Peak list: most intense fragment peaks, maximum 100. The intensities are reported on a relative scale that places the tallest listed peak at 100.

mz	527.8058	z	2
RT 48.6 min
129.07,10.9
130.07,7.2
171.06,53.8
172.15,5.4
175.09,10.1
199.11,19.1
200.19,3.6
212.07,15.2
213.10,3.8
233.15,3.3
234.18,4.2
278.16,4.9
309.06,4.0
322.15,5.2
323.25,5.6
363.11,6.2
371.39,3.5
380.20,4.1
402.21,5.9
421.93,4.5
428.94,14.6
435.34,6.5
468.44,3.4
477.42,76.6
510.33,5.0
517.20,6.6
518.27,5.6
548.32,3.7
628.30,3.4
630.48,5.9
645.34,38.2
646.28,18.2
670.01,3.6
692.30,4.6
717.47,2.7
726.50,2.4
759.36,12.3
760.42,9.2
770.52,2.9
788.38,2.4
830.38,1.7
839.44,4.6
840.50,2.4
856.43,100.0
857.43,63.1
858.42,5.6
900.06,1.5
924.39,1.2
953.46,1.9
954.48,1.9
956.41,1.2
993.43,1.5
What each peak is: 175.09 [y1 +R]; 322.15 [y2 +F]; 435.34 [y3 +L]; 548.32 [y4 +I]; 645.34 [y5 +P]; 323.25 [y5^2]; 759.36 [y6 +N]; 380.20 [y6^2]; 856.43 [y7 +P]; 428.94 [y7^2]; 477.42 [y8^2 +P]; 199.11 [b2 +TP]; 628.30 [y5-NH3]; 839.44 [y7-NH3]; 278.16 [b3-H2O]; 171.06 [a2]; 646.28 [y5 isotope]; 840.50 [y7-NH3 isotope]; 857.43 [y7 isotope]
Sequence: TPPNPILFR
Match probability: 0.99
Calculated mass: 1053.5971 Da
Error: -0.1 ppm
Share of listed intensity explained: 75%
Bond coverage: 8 of 8
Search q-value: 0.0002
From protein: Dolichyl-diphosphooligosaccharide--protein glycosyltransferase 48 kDa subunit (ddost.L, A0A1L8FPF9)
Organism: Xenopus laevis
Observed mass: 1053.597 Da

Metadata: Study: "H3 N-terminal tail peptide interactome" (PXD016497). Organism: Xenopus laevis. Sample conditions: material: egg extract; extract: biotinylated H3.3 N-terminal tail peptide pull-down, streptavidin beads. The protein sample was treated with trypsin for digestion. Tandem mass spectra were obtained on Orbitrap Fusion by means of HCD fragmentation. Fragment tolerance: 0.5 m/z.